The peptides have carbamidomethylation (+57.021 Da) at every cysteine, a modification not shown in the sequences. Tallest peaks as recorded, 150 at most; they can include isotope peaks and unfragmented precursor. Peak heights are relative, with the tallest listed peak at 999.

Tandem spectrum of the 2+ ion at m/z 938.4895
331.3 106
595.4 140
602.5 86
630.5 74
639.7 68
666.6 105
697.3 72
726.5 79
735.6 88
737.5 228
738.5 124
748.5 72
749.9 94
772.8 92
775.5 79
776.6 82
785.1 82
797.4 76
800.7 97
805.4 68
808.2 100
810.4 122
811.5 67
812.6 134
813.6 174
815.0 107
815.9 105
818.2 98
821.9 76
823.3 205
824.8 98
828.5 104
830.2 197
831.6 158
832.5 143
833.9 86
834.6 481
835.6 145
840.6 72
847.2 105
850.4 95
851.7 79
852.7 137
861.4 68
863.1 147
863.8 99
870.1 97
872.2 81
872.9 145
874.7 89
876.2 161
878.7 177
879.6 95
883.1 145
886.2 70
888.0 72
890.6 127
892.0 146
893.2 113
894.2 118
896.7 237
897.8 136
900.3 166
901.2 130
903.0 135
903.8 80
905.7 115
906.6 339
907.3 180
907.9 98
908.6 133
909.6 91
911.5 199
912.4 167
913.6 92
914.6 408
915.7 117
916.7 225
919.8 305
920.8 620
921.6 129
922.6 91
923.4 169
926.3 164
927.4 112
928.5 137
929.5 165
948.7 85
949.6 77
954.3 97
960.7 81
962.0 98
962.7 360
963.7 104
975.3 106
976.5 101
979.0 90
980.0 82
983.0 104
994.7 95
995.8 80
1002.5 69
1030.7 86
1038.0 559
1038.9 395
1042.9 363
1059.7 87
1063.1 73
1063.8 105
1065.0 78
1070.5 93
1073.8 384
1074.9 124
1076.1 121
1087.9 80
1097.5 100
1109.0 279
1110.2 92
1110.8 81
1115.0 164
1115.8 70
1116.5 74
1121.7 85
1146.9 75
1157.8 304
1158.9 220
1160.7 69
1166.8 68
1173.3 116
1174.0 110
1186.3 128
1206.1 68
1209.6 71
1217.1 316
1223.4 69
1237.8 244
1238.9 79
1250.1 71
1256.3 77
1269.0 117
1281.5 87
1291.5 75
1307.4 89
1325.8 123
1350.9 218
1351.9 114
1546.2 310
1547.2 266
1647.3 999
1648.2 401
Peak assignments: 331.3 = y3, 737.5 = y6, 834.6 = y7, 962.7 = y8, 1063.8 = y9, 1237.8 = y11, 1350.9 = y12, 639.7 = b6, 813.6 = b8, 914.6 = b9, 1042.9 = b10, 1269.0 = b12, 1546.2 = b14, 896.7 = b9-H2O, 738.5 = y6 isotope, 835.6 = y7 isotope, 897.8 = b9-H2O isotope, 915.7 = b9 isotope, 963.7 = y8 isotope, 1238.9 = y11 isotope, 1351.9 = y12 isotope, 1547.2 = b14 isotope
What it could be:
  ELLAVISSTKPENYTPN	95%
Share of listed intensity explained: 21%; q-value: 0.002; Precursor neutral mass: 1874.964 Da

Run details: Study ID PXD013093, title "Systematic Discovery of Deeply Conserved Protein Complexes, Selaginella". organism=Selaginella moellendorffii. Experimental condition: run type: fraction series; material: green tissue; extract: native protein extract, size exclusion chromatography; fraction: SEC fraction 30. Digestion protease: trypsin. Instrument = Orbitrap Fusion Lumos. Fragment m/z values are accurate only to about 0.5.